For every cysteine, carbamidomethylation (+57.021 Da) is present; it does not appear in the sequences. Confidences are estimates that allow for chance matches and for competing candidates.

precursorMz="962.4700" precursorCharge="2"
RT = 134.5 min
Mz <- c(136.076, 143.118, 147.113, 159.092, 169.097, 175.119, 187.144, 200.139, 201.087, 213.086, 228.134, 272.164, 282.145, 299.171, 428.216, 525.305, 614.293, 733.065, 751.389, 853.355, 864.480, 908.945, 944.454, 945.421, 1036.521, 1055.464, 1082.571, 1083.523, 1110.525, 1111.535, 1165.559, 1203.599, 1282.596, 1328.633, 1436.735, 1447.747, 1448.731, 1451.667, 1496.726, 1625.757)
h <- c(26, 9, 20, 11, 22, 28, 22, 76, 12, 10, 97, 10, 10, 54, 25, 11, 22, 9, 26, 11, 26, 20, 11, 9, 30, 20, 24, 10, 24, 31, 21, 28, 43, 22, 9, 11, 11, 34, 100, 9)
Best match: NLAEPAYEADVAQLEYK (99%)
Chemical formula: C86H130N20O30
Theoretical neutral mass: 1922.9262 Da
Explained intensity: 55%
Bond coverage: 8 of 16
From protein: Nardilysin (NRDC, O43847)
Position in protein: 735-751
What each peak is: 1496.726 -> y13, 228.134 -> b2, 200.139 -> a2, 299.171 -> b3, 1036.521 -> y9, 136.076 -> imm Y, 751.389 -> y6, 428.216 -> b4, 169.097 -> internal-PA, 1328.633 -> y11, 1165.559 -> y10, 147.113 -> y1, 201.087 -> internal-AE, 282.145 -> b3-17, 1625.757 -> y14

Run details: Material from Homo sapiens was analysed. Fragmentation was done with HCD.